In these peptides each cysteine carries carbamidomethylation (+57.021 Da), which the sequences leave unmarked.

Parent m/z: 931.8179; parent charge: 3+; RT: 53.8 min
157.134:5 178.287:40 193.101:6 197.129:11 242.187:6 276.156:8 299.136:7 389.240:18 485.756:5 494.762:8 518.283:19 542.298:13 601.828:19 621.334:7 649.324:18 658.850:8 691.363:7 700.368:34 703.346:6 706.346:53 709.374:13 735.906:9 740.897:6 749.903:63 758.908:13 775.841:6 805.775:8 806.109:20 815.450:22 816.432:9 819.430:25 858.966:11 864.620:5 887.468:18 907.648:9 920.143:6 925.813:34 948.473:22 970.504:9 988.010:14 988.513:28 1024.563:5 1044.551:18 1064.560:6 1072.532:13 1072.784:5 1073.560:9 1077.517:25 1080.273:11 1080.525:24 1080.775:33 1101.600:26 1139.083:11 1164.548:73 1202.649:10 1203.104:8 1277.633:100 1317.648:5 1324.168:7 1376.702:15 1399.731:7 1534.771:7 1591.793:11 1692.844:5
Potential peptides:
1) KAM[Oxidation]LQDIATLTGGTVISEEIGMELEK (confidence 99%)
Modified residues: oxidation on M3
Mass error: +4.7 ppm
Matched intensity: 75%
Cleavages seen: 20 of 25
Protein: Chaperonin GroEL (groEL, P0A6F7)
Residues: 286-311
Organism: Escherichia coli
Observed mass: 2792.432 Da
Ion assignments:
* 276.156 = y(2)+
* 389.240 = y(3)+
* 485.756 = b(9)-H2O++
* 494.762 = b(9)++
* 518.283 = y(4)+
* 542.298 = b(10)-H2O++
* 601.828 = b(11)++
* 621.334 = b(12)-H2O++
* 649.324 = y(5)+
* 658.850 = b(13)++
* 700.368 = b(14)-H2O++
* 703.346 = b(6)+
* 706.346 = y(6)+
* 709.374 = b(14)++
* 749.903 = b(15)-H2O++
* 758.908 = b(15)++
* 815.450 = b(16)++
* 816.432 = b(7)+
* 819.430 = y(7)+
* 858.966 = b(17)++
* 887.468 = b(8)+
* 925.813 = prec-H2O+++
* 948.473 = y(8)+
* 970.504 = b(9)-H2O+
* 988.010 = b(19)++
* 988.513 = b(9)+
* 1044.551 = b(20)++
* 1077.517 = y(9)+
* 1101.600 = b(10)+
* 1164.548 = y(10)+
* 1202.649 = b(11)+
* 1203.104 = b(23)++
* 1277.633 = y(11)+
* 1324.168 = b(25)++
* 1376.702 = y(12)+
* 1399.731 = b(14)-H2O+
* 1534.771 = y(14)+
* 1591.793 = y(15)+
* 1692.844 = y(16)+

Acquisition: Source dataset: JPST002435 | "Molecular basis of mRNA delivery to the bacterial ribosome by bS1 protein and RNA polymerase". Taxonomy: Escherichia coli. Conditions of this sample: fraction: peptide SEC fraction 6. Protein digestion was performed with trypsin. Mass spectrometer: Orbitrap Fusion Lumos. Fragmentation method: HCD.